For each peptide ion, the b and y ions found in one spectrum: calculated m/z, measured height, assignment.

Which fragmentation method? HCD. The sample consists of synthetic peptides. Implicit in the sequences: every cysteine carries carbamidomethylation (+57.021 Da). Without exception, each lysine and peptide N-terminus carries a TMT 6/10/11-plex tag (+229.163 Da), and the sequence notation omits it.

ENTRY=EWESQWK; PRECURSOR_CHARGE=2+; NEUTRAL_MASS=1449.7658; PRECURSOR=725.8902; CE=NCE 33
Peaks
  m/z:359.21; I:100; assignment:b1
  m/z:376.28; I:63; assignment:y1
  m/z:562.36; I:48; assignment:y2
  m/z:777.45; I:48; assignment:y4
  m/z:674.33; I:45; assignment:b3
  m/z:889.43; I:35; assignment:b5
  m/z:545.29; I:25; assignment:b2
  m/z:1092.57; I:25; assignment:y6
  m/z:761.37; I:21; assignment:b4
  m/z:906.49; I:19; assignment:y5
  m/z:690.41; I:17; assignment:y3
  m/z:1075.50; I:13; assignment:b6

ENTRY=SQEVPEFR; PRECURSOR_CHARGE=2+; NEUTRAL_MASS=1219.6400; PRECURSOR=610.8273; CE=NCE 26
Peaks
  m/z:322.19; I:100; assignment:y2
  m/z:899.47; I:65; assignment:b6
  m/z:673.37; I:34; assignment:b4
  m/z:574.30; I:25; assignment:b3
  m/z:175.12; I:16; assignment:y1
  m/z:647.35; I:14; assignment:y5
  m/z:548.28; I:8; assignment:y4
  m/z:317.20; I:6; assignment:b1
  m/z:1046.54; I:6; assignment:b7
  m/z:445.26; I:4; assignment:b2
  m/z:904.45; I:4; assignment:y7
  m/z:776.39; I:2; assignment:y6

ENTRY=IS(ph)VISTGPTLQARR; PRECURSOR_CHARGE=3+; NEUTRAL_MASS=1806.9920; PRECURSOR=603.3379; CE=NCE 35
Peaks
  m/z:175.12; I:100; assignment:y1
  m/z:649.88; I:54; assignment:y12(2+)
  m/z:449.76; I:46; assignment:y8(2+)
  m/z:543.80; I:44; assignment:y10(2+)
  m/z:421.25; I:43; assignment:y7(2+)
  m/z:343.25; I:42; assignment:b1
  m/z:600.35; I:36; assignment:y11(2+)
  m/z:722.41; I:24; assignment:b4
  m/z:500.29; I:23; assignment:y9(2+)
  m/z:609.32; I:17; assignment:b3
  m/z:530.32; I:16; assignment:y4
  m/z:322.20; I:12; assignment:y5(2+)
  m/z:402.26; I:11; assignment:y3
  m/z:510.25; I:11; assignment:b2
  m/z:643.40; I:10; assignment:y5
  m/z:265.66; I:7; assignment:y4(2+)
  m/z:841.50; I:7; assignment:y7
  m/z:898.52; I:7; assignment:y8
  m/z:744.45; I:6; assignment:y6
  m/z:817.45; I:6; assignment:b13(2+)
  m/z:967.51; I:4; assignment:b7
  m/z:999.57; I:4; assignment:y9
  m/z:1086.60; I:4; assignment:y10
  m/z:201.63; I:3; assignment:y3(2+)
  m/z:331.22; I:3; assignment:y2

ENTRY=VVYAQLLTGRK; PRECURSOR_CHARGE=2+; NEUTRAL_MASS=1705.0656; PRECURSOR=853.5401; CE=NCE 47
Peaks
  m/z:329.24; I:100; assignment:b1
  m/z:428.31; I:53; assignment:b2
  m/z:376.28; I:38; assignment:y1
  m/z:591.37; I:30; assignment:b3
  m/z:790.47; I:21; assignment:b5
  m/z:662.41; I:18; assignment:b4
  m/z:903.55; I:6; assignment:b6
  m/z:690.45; I:4; assignment:y4
  m/z:1115.71; I:4; assignment:y8
  m/z:1278.77; I:4; assignment:y9
  m/z:589.40; I:3; assignment:y3
  m/z:916.61; I:3; assignment:y6
  m/z:1044.67; I:3; assignment:y7
  m/z:532.38; I:2; assignment:y2
  m/z:803.53; I:2; assignment:y5
  m/z:1377.84; I:2; assignment:y10

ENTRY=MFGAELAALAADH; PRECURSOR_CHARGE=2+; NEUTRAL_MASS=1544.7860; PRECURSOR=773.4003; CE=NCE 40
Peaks
  m/z:156.08; I:100; assignment:y1
  m/z:765.38; I:96; assignment:b5
  m/z:878.46; I:43; assignment:b6
  m/z:949.50; I:41; assignment:b7
  m/z:271.10; I:38; assignment:y2
  m/z:1020.54; I:32; assignment:b8
  m/z:636.34; I:24; assignment:b4
  m/z:361.21; I:23; assignment:b1
  m/z:565.30; I:16; assignment:b3
  m/z:342.14; I:15; assignment:y3
  m/z:413.18; I:13; assignment:y4
  m/z:508.28; I:12; assignment:b2
  m/z:1133.62; I:5; assignment:b9
  m/z:526.26; I:3; assignment:y5
  m/z:597.30; I:2; assignment:y6
  m/z:1204.66; I:2; assignment:b10
  m/z:1390.72; I:1; assignment:b12

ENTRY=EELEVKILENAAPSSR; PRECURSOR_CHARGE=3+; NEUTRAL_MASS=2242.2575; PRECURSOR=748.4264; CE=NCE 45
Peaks
  m/z:730.38; I:100; assignment:b4
  m/z:488.26; I:88; assignment:b2
  m/z:593.86; I:76; assignment:b6(2+)
  m/z:175.12; I:73; assignment:y1
  m/z:359.21; I:60; assignment:b1
  m/z:446.24; I:55; assignment:y4
  m/z:702.35; I:49; assignment:y7
  m/z:829.45; I:48; assignment:b5
  m/z:601.34; I:46; assignment:b3
  m/z:828.48; I:38; assignment:b10(2+)
  m/z:944.48; I:32; assignment:y9
  m/z:650.40; I:31; assignment:b7(2+)
  m/z:517.27; I:23; assignment:y5
  m/z:706.94; I:20; assignment:b8(2+)
  m/z:771.46; I:20; assignment:b9(2+)
  m/z:1057.56; I:19; assignment:y10
  m/z:831.40; I:18; assignment:y8
  m/z:588.31; I:16; assignment:y6
  m/z:262.15; I:11; assignment:y2
  m/z:757.45; I:9; assignment:y12(2+)
  m/z:349.18; I:6; assignment:y3
  m/z:1035.08; I:6; assignment:b15(2+)
  m/z:1414.82; I:4; assignment:y11
  m/z:864.00; I:3; assignment:b11(2+)

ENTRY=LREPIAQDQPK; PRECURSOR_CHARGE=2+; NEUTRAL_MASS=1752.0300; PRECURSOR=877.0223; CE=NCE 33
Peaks
  m/z:1152.66; I:100; assignment:b8
  m/z:473.33; I:54; assignment:y2
  m/z:601.39; I:42; assignment:y3
  m/z:376.28; I:19; assignment:y1
  m/z:576.83; I:15; assignment:b8(2+)
  m/z:1125.65; I:14; assignment:y8
  m/z:1280.72; I:14; assignment:b9
  m/z:628.40; I:11; assignment:b3
  m/z:499.36; I:8; assignment:b2
  m/z:640.86; I:6; assignment:b9(2+)
  m/z:838.53; I:5; assignment:b5
  m/z:844.47; I:5; assignment:y5
  m/z:1254.69; I:5; assignment:y9
  m/z:1037.63; I:4; assignment:b7
  m/z:915.51; I:3; assignment:y6
  m/z:343.25; I:2; assignment:b1
  m/z:716.41; I:2; assignment:y4
  m/z:909.57; I:2; assignment:b6